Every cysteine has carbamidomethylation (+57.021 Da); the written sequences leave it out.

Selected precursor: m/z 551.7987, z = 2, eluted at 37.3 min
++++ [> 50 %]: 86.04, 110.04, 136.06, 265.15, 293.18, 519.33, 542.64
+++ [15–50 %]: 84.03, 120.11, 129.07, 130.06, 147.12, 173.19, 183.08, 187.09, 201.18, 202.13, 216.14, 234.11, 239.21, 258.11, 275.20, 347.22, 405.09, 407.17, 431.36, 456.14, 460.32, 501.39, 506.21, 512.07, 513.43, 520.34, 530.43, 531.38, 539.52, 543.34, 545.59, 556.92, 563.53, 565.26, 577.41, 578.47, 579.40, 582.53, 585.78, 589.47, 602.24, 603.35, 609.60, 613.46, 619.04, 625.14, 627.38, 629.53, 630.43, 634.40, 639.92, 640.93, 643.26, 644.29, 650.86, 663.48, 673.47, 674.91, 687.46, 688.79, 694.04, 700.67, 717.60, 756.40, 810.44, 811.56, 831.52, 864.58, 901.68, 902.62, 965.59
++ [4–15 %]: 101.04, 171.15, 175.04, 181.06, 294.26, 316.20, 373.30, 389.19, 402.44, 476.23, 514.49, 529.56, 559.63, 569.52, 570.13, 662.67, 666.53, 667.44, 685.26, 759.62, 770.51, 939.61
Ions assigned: 147.12 -> y(1); 234.11 -> y(2); 347.22 -> y(3); 460.32 -> y(4); 589.47 -> y(5); 717.60 -> y(6); 864.58 -> y(7); 965.59 -> y(8); 239.21 -> b(2); 643.26 -> b(5); 756.40 -> b(6); 129.07 -> y(1)-H2O; 542.64 -> parent-H2O++; 86.04 -> L/I immonium; 120.11 -> F immonium
Peptide call: HTFQELLSK
Estimated probability: 99%
Other possibilities: -
Modifications: none
Elemental formula: C50H79N13O15
Calculated monoisotopic mass: 1101.5819 Da
Protein: Uncharacterized protein (TGME49_232150, S8EZT1)
Measured neutral mass: 1101.583 Da
Residues the ladder does not order: none

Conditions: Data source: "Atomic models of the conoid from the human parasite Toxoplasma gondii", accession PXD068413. Organism: Toxoplasma gondii. Cryo-EM structures of the Toxoplasma gondii conoid complexes were determined and conoid proteins identified. Proteomics of isolated conoid preparations (gel-separated, pooled sections) supported protein identification; a single run is deposited. The protease here was trypsin. Data were collected on Orbitrap Eclipse. Fragments were measured at unit resolution, so match them within 0.5 m/z.